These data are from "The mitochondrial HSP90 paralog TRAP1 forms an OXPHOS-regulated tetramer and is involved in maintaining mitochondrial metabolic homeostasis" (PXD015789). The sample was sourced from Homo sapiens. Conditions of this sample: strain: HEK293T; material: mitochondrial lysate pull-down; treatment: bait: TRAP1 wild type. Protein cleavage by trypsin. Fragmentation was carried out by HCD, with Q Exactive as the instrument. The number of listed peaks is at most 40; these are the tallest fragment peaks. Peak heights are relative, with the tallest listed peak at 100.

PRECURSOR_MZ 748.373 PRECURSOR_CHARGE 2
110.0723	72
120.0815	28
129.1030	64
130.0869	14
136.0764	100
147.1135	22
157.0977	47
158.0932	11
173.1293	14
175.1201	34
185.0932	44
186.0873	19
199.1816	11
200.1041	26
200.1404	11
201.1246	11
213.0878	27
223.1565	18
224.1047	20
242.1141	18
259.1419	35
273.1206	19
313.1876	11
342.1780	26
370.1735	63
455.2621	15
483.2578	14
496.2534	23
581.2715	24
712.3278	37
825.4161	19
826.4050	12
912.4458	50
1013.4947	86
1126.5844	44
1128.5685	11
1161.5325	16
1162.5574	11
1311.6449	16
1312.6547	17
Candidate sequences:
1. PSGQLTSLSEYASR | high
Mods: none
Calculated monoisotopic mass: 1494.7314 Da
Matched intensity: 64%
Bonds covered: 9 of 13
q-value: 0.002
Source protein: Heat shock protein 75 kDa, mitochondrial (TRAP1, Q12931)
Measured neutral mass: 1494.731 Da
Termini: one end was not made by the enzyme
Stretches of unproven order: P1-S2, S9-E10, Y11-S13
Assignments: Imm-Y = 136.0764, a2+ = 157.0977, y1-NH3+ = 158.0932, internal SL-CO = 173.1293, y1+ = 175.1201, b2+ = 185.0932, internal GQ = 186.0873, internal SL = 201.1246, b3-H2O+ = 224.1047, b3+ = 242.1141, internal SGQ = 273.1206, a4+ = 342.1780, b4+ = 370.1735, a5+ = 455.2621, b5+ = 483.2578, y4+ = 496.2534, y6+ = 712.3278, y7+ = 825.4161, y8+ = 912.4458, y9+ = 1013.4947, y10+ = 1126.5844, y12+ = 1311.6449, y12+ iso1 = 1312.6547